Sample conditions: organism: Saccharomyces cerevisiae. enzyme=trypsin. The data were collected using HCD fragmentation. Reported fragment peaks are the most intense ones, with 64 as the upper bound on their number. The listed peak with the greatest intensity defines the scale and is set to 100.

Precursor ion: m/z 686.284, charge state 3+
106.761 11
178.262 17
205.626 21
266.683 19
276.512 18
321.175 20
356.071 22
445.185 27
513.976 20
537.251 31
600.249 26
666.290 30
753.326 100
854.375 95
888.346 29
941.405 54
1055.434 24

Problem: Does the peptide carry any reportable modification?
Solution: Yes, the peptide carries oxidation on M3.

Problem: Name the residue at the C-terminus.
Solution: K, that is, lysine.

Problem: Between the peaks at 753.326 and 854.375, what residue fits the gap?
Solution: The residue matching the gap of 101.049 is threonine (T), residue mass 101.048.

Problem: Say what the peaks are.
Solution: 321.18 y3 | 537.25 y5 | 666.29 y6 | 753.33 y7 | 854.38 y8 | 941.41 y9 | 1055.43 y10 | 600.25 b5 | 888.35 b8

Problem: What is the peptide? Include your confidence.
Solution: DSM[Oxidation]HISNSNNSTSEDTSSK
Estimated confidence: 99%
Close rivals: none